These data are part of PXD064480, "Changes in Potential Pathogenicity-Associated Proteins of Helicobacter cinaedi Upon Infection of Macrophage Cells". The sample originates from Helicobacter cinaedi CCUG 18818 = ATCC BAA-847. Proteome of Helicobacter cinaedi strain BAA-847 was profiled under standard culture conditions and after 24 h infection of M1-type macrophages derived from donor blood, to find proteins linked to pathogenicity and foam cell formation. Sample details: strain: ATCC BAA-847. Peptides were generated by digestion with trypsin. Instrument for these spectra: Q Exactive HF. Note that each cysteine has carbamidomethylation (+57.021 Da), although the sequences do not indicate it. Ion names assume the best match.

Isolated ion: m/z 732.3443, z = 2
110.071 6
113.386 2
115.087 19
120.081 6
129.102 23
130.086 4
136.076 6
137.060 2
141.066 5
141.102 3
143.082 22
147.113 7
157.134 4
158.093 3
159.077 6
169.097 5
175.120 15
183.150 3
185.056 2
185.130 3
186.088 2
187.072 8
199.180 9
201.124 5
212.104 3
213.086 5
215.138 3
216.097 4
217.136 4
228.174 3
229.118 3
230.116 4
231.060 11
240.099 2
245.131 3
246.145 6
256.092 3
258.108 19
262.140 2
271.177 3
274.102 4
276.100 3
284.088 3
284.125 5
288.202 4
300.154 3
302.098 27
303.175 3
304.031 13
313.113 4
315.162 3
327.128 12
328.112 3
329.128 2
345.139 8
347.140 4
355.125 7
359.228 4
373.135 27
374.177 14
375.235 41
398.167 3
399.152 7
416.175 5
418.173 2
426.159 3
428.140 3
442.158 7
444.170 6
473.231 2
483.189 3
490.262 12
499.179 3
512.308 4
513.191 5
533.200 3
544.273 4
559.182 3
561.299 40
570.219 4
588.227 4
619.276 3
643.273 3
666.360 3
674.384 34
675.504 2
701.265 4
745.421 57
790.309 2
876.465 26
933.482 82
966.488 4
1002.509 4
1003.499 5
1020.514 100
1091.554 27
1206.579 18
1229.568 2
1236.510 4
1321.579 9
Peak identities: y_10 1020.514, y_9 933.482, y_7 745.421, y_3 375.235, y_5 561.299, y_6 674.384, int ADD 302.098, y_11 1091.554, b_4 373.135, y_8 876.465, b_2 143.082, a_2 115.087, b_3 258.108, y_12 1206.579, y_1 175.120, y_4 490.262, int DD 231.060, int AD 187.072, a_4 345.139, b_4-H2O 355.125, int AS 159.077, b_5 444.170, a_5 416.175, int AS-H2O 141.066, b_6-H2O 513.191, int SL 201.124, y_10-H2O 1002.509, y_2 288.202, int ASGM 347.140, a_3 230.116, b_7-H2O 570.219, int ASG 216.097, int AI-CO 157.134, y_5-NH3 544.273, int DAS 274.102, b_7 588.227, b_5-H2O 426.159, int SGM 276.100, int AI 185.130, int IAD 300.154, int DAS-H2O 256.092, y_1-NH3 158.093, y_2-NH3 271.177, b_9 790.309, b_3-H2O 240.099, y_4-NH3 473.231
Putative peptide: AADDASGMAIADSLR
Reliability: 0.99
Mods: none | Formula: C58H98N18O24S | Theoretical neutral mass: 1462.6722 Da | Explained intensity: 73% | Backbone bonds with an ion: 13 of 14 | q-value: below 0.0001 | From protein: Flagellin (flaB, A0AAI8MNV5) | Protein positions: 41-55 | Organism: Helicobacter cinaedi